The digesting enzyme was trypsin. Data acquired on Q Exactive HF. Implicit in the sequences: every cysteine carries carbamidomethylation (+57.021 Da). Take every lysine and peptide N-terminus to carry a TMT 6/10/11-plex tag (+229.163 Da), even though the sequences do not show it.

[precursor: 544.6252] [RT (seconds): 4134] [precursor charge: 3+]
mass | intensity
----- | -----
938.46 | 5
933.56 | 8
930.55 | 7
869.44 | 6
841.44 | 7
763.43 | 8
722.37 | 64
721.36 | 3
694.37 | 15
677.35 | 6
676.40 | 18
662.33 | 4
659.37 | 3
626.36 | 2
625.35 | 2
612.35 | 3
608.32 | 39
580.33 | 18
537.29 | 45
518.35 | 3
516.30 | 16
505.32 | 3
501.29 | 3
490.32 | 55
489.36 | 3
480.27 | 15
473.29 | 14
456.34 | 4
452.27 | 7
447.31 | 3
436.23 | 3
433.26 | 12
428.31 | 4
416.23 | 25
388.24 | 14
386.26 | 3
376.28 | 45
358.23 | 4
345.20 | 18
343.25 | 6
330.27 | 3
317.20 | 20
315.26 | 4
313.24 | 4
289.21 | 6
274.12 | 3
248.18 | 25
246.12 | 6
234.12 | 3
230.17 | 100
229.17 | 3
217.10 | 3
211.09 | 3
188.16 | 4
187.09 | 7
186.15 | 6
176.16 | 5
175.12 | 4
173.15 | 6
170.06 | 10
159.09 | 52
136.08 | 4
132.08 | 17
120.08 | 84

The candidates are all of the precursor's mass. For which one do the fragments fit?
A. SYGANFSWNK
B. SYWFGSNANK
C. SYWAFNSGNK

A fits best.

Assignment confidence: 0.99
What each peak is: {"120.08": "immonium F", "136.08": "immonium Y", "159.09": "immonium W", "230.17": "cleaved tag", "246.12": "internal-SW-28", "274.12": "internal-SW", "289.21": "a1", "317.20": "b1", "376.28": "y1", "452.27": "a2", "473.29": "y2-17", "480.27": "b2", "490.32": "y2", "537.29": "b3", "580.33": "a4", "608.32": "b4", "659.37": "y3-17", "676.40": "y3", "694.37": "a5", "722.37": "b5", "763.43": "y4", "841.44": "a6", "869.44": "b6", "938.46": "b7-18"}